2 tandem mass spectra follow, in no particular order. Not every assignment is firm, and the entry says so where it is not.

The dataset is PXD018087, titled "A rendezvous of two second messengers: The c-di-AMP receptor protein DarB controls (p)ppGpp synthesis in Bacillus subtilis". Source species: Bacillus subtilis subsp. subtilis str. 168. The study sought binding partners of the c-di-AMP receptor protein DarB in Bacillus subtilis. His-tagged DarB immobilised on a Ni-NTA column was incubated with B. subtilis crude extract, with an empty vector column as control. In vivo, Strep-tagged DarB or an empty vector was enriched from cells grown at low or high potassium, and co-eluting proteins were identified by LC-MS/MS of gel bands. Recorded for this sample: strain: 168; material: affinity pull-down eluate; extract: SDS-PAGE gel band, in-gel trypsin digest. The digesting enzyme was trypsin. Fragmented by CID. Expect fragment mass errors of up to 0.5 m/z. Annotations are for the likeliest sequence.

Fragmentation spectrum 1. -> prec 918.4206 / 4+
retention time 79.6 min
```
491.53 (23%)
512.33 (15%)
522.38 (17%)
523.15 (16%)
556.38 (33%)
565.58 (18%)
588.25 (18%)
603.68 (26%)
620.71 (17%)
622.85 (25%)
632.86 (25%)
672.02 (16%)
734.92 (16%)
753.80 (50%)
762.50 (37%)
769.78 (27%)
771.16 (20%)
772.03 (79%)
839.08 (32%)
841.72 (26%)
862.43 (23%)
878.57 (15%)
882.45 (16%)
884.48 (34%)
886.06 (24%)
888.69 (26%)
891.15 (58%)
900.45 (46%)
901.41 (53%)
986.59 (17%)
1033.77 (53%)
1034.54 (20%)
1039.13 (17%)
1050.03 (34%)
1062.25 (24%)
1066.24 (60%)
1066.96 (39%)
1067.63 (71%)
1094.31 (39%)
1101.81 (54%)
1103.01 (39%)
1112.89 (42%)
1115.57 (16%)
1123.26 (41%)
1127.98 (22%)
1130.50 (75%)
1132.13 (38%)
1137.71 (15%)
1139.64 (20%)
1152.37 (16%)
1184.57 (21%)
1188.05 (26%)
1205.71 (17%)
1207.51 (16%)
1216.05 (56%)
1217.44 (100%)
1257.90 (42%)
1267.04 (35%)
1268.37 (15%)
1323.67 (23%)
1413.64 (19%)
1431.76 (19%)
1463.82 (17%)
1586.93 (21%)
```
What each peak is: 632.86 -> y18+++, 1132.13 -> b23-H2O++ or y22++
Rank 1: Q[Deamidated]SLGHGQHGSGSGQSPSPSRGRHGSGSGQSSSYGPYR with an M+1 precursor (unlikely, 20%) / QSLGHGQHGSGSGQSPSPSRGRHGSGSGQSSSYGPYR with an M+2 precursor (unlikely, 15%) / QSLGHGQHGSGSGQ[Deamidated]SPSPSRGRHGSGSGQSSSYGPYR with an M+1 precursor (unlikely, 10%) / QSLGHGQ[Deamidated]HGSGSGQSPSPSRGRHGSGSGQSSSYGPYR with an M+1 precursor (unlikely, 10%) / other (possible, 45%)
The 1 Da shift has two readings: isotope or deamidation.

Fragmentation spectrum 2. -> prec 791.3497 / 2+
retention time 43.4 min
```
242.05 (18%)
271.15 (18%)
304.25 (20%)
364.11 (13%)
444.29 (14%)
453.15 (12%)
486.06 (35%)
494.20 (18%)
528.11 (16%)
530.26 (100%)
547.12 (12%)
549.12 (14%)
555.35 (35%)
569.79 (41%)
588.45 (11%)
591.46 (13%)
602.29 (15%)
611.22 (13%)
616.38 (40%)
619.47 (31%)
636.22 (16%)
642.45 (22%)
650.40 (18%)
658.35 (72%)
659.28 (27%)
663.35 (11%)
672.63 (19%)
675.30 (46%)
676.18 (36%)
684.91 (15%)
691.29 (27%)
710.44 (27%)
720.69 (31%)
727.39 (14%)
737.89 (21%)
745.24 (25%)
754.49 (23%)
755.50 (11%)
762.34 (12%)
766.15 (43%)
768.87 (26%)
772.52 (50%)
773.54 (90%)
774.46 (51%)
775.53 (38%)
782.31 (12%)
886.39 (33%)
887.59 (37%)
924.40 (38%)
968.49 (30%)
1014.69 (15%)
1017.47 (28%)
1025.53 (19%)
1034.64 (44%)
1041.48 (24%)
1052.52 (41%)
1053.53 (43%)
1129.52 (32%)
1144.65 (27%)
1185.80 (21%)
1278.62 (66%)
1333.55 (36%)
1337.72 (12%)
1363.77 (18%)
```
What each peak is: 304.25 -> y2, 530.26 -> y4, 658.35 -> y6, 773.54 -> y7, 886.39 -> y8, 1129.52 -> y10, 1363.77 -> y12, 453.15 -> b4, 924.40 -> b8, 1052.52 -> b10, 1278.62 -> b12, 782.31 -> precursor-H2O++, 659.28 -> y6 isotope, 774.46 -> y7 isotope
Rank 1: AM[Oxidation]AYDQIDGAPEER (confident, 99%)